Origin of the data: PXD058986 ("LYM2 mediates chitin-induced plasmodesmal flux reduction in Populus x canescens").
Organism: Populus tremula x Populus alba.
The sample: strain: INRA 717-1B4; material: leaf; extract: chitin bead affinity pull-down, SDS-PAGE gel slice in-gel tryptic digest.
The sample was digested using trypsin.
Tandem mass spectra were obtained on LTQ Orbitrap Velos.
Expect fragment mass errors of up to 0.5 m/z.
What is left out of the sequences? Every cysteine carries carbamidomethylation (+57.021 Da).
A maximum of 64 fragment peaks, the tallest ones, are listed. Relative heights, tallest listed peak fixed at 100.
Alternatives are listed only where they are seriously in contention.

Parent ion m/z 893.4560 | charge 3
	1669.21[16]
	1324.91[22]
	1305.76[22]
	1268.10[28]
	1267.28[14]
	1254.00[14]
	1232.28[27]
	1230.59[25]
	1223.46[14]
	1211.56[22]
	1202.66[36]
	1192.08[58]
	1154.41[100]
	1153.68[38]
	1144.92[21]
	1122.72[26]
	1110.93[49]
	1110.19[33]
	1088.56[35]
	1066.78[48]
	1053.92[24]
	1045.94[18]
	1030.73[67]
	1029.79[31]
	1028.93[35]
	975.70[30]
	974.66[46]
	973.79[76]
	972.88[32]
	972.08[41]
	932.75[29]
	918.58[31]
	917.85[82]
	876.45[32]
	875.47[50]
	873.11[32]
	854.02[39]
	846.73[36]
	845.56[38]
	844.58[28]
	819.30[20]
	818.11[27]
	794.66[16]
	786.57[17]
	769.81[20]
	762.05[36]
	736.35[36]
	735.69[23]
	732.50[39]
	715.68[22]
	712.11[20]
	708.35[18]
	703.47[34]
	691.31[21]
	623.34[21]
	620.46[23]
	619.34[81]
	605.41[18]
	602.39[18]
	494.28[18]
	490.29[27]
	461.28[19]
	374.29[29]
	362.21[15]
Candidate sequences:
#1 SQDYEIGDGTTGVVVLAGALLEQSQK | 0.90
Mods: none
Chemical formula: C115H188N30O43
Theoretical neutral mass: 2677.3447 Da
Precursor mass error: +0.6 ppm
Explained intensity: 39%
Cleavages seen: 12 of 25
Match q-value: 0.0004
Order not shown by the fragments: S1-Q2, D3-Y4, G7-V14, V15-L16, A17-A19, Q25-K26
Matched peaks: b19(2+) = 917.85, y5 = 619.34, y9 or b20(2+) = 973.79, b21(2+) = 1030.73, y20(2+) = 972.08, y6 = 732.50, y7 = 845.56, b6 = 736.35, b24(2+) = 1202.66, y21(2+) = 1028.93, b18-H2O(2+) = 873.11, b17-H2O(2+) = 844.58, y24(2+) = 1232.28, b16(2+) = 818.11, y4 = 490.29, y5 isotope = 620.46, b5 = 623.34, b14(2+) = 712.11, y5-NH3 = 602.39, b4 = 494.28, y3 = 362.21, y24-H2O(2+) = 1223.46